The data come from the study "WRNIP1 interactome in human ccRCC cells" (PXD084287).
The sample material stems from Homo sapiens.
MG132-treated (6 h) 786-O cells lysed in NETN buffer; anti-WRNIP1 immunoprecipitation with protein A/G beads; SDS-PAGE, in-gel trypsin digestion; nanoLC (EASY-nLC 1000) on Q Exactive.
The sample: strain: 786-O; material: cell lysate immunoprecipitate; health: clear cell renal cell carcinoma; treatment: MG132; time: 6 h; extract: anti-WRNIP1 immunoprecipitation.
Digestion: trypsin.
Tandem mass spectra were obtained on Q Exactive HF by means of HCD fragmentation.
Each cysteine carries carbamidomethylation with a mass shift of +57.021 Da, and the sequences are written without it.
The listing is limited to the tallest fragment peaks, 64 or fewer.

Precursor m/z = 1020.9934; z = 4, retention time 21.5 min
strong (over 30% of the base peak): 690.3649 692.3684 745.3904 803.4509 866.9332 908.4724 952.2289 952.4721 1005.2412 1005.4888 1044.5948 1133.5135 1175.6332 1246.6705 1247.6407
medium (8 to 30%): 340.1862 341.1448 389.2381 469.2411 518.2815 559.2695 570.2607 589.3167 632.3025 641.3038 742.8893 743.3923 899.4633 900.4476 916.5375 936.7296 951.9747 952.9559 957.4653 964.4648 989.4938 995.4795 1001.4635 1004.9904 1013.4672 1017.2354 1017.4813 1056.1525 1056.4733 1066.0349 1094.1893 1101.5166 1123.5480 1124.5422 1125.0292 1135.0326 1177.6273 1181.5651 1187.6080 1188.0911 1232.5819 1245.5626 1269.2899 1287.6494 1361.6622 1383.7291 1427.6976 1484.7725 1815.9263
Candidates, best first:
* M(ox)EPENKYLPELM(ox)AEKDSLDPSFTHAMQLLTAEIEK, probability 0.99
Matched intensity: 68%
Bond coverage: 18 of 34
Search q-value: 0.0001
Organism: Homo sapiens
Neutral mass: 4079.944 Da
Residues the ladder does not order: M1-E2, P3-M12, A13-E14, S17-D19, P20-F22, E34-K35
Matched peaks: 340.1862 [internal LPE], 341.1448 [internal PEN], 389.2381 [y3], 469.2411 [internal PENK], 518.2815 [y4], 589.3167 [y5], 632.3025 [internal PENKY], 641.3038 [internal PSFTHA], 690.3649 [y6], 692.3684 [y12(2+)], 742.8893 [y13(2+)], 743.3923 [y13(2+) M+1], 745.3904 [internal PENKYL], 803.4509 [y7], 899.4633 [y16-H2O(2+)], 908.4724 [y16(2+)], 916.5375 [y8], 951.9747 [y33(4+)], 952.2289 [y33(4+) M+1], 952.4721 [y33(4+) M+2], 957.4653 [y17-NH3(2+)], 1004.9904 [prec-CH4SO(4+)], 1005.2412 [prec-CH4SO(4+) M+1], 1005.4888 [prec-CH4SO(4+) M+2], 1044.5948 [y9], 1066.0349 [y19(2+)], 1123.5480 [y20(2+)], 1133.5135 [b19(2+)], 1175.6332 [y10], 1187.6080 [y21(2+)], 1246.6705 [y11], 1269.2899 [b33(3+)], 1287.6494 [y23(2+)], 1383.7291 [y12], 1484.7725 [y13], 1815.9263 [y16]